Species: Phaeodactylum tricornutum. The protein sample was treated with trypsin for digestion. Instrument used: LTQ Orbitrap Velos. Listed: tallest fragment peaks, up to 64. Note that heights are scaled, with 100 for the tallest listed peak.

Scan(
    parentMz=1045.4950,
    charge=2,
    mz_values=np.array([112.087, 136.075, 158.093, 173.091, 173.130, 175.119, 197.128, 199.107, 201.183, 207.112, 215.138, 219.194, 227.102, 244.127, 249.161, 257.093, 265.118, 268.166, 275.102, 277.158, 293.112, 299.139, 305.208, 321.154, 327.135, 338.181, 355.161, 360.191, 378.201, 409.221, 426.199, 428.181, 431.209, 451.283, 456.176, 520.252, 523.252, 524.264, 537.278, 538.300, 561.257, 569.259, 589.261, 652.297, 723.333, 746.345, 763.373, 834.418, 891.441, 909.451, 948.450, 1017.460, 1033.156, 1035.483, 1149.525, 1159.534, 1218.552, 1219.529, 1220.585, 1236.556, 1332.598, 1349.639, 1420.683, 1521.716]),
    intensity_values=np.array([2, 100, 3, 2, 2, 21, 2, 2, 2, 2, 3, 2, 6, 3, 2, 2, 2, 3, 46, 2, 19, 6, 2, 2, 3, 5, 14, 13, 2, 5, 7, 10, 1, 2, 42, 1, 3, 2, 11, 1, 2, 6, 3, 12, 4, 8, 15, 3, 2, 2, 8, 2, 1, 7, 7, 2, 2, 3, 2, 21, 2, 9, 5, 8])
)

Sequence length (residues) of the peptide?
The peptide is 19 residues long.

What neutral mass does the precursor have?
M = (m/z − 1.00728) × 2 = 2088.975 Da.

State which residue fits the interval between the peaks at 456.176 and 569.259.
gap=113.083; residue=leucine or isoleucine (L/I); residue mass=113.084

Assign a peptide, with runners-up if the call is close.
[Acetyl]-SYYITAISNSGGAPEQAYR
ID confidence: 0.99

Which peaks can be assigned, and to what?
136.075 = imm. Y, 275.102 = b2-H2O, 456.176 = b3, 1236.556 = y12, 175.119 = y1, 293.112 = b2, 763.373 = y6, 355.161 = internal PEQ, 360.191 = internal YIT-H2O, 652.297 = b5-H2O, 537.278 = y4, 428.181 = a3, 1349.639 = y13, 1521.716 = y15, 746.345 = y6-NH3, 948.450 = y9, 1035.483 = y10, 1149.525 = y11, 426.199 = internal APEQ, 227.102 = internal PE, 569.259 = b4, 299.139 = internal YY-CO, 338.181 = y2, 1420.683 = y14, 409.221 = y3, 723.333 = b6-H2O, 215.138 = internal IT, 1219.529 = y12-NH3, 834.418 = y7, 327.135 = internal YY, 589.261 = internal PEQAY, 158.093 = y1-NH3, 1017.460 = y10-H2O, 378.201 = internal YIT, 173.091 = internal TA, 1218.552 = y12-H2O, 321.154 = y2-NH3, 891.441 = y8, 197.128 = internal IT-H2O, 265.118 = a2, 112.087 = imm. R-NH3, 199.107 = internal PE-CO, 520.252 = y4-NH3

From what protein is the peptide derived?
Uncharacterized protein (PTTT1_LOCUS48369, A0A8J9TXU2), residues 2 to 20.

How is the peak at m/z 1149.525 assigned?
The peak at m/z 1149.525 belongs to y11, i.e. the last 11 residues (NSGGAPEQAYR), charge 1+.

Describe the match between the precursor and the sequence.
Using the theoretical m/z of 1045.4949, one obtains an error of +0.1 ppm.